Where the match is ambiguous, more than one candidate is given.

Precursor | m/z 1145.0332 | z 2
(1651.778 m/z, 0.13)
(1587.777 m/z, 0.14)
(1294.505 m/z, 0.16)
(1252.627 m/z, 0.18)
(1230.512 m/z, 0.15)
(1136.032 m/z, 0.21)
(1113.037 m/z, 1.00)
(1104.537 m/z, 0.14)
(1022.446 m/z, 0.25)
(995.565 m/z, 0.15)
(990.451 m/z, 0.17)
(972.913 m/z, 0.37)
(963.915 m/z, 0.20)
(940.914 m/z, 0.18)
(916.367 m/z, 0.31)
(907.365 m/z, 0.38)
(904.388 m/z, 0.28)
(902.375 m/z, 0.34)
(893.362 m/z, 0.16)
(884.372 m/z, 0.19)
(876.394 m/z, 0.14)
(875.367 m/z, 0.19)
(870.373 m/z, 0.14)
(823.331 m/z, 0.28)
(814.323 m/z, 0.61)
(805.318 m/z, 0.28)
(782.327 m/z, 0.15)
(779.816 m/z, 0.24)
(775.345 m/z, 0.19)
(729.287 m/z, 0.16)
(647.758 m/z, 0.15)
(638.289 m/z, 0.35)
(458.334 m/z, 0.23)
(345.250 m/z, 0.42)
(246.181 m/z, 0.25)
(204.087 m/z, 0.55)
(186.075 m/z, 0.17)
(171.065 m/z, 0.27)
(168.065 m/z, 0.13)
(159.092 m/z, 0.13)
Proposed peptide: GVAASHDHEGM(+15.99)ADYTSWIVVK 0.75
Observed mass: 2288.052 Da
Assignments: 246.181 [y2 +VK]; 345.250 [y3 +V]; 458.334 [y4 +I]; 995.565 [y8]; 1651.778 [y14]; 638.289 [b7]; 775.345 [b8 +H]; 904.388 [b9 +E]; 1294.505 [b13]; 647.758 [b13++]; 729.287 [b14++ +Y]; 779.816 [b15++ +T]; 823.331 [b16++ +S]; 916.367 [b17++ +W]; 972.913 [b18++ +I]; 1022.446 [b19++ +V]; 1587.777 [y14-CH4SO]; 1230.512 [b13-CH4SO]; 814.323 [b16-H2O++]; 907.365 [b17-H2O++]; 963.915 [b18-H2O++]; 876.394 [a9]; 1113.037 [precursor-CH4SO++]; 1136.032 [precursor-H2O++]; 159.092 [imm W]

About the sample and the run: Source organism: Pocillopora acuta. Conditions of this sample: material: whole larvae (pool of 10); time: stage 4 settler. Proteins were subjected to digestion with trypsin. Spectra were recorded on Q Exactive HF using HCD fragmentation.